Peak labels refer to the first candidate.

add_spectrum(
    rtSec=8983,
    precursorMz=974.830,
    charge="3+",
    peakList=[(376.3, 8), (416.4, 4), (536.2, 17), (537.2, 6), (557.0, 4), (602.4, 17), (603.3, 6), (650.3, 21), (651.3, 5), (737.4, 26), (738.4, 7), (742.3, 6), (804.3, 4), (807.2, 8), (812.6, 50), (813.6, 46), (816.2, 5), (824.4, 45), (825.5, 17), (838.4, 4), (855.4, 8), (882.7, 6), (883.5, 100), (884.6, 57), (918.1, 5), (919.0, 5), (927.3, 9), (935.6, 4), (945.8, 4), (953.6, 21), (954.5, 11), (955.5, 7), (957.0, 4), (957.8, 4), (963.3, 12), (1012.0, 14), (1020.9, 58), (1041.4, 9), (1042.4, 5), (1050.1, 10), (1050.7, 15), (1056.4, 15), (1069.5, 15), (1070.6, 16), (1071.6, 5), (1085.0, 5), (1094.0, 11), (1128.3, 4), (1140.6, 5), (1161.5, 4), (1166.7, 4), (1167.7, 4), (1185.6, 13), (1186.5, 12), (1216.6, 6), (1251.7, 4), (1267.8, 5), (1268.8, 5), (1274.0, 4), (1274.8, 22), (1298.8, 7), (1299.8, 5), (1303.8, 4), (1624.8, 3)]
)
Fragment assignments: 376.3 y1, 536.2 y2, 650.3 y3, 737.4 y4, 824.4 y5, 1070.6 y7, 1185.6 y8, 1298.8 y9, 742.3 y11 2+, 1020.9 y17 2+, 1056.4 y18 2+, 416.4 b2, 602.4 b3, 883.5 b6, 1166.7 b9, 1624.8 b14, 927.3 b16 2+, 1050.1 b18 2+, 1094.0 b19 2+, 918.1 b16-H2O 2+, 812.6 b5 or b14 2+, 537.2 y2 isotope, 603.3 b3 isotope, 651.3 y3 isotope, 738.4 y4 isotope, 825.5 y5 isotope, 884.6 b6 isotope, 1071.6 y7 isotope, 1186.5 y8 isotope, 1299.8 y9 isotope
Putative IDs:
1. [+229.1629]-VSWPLAPGETGDNALDVFSSNC[+57.0215]K[+229.1629] (99%)
Mods: a TMT 6/10/11-plex tag on the N-terminus, carbamidomethylation on C22 and a TMT 6/10/11-plex tag on K23; Chemical formula: C123[13C]8H202N30[15N]2O41S; Theoretical neutral mass: 2921.4635 Da; Intensity explained: 67%; Observed mass: 2921.468 Da

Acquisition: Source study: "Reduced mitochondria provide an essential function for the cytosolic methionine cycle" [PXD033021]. The sample derives from Paratrimastix pyriformis. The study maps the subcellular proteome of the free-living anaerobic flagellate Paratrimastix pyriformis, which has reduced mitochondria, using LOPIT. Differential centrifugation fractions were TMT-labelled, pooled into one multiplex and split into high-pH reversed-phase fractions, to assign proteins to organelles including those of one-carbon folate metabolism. Experimental condition: material: cells; tmt channels: differential centrifugation subcellular fractions (LOPIT). Digestion enzyme: trypsin. The instrument was Orbitrap Fusion, and the fragmentation method was CID. The fragment scans are low resolution (about ±0.5 m/z).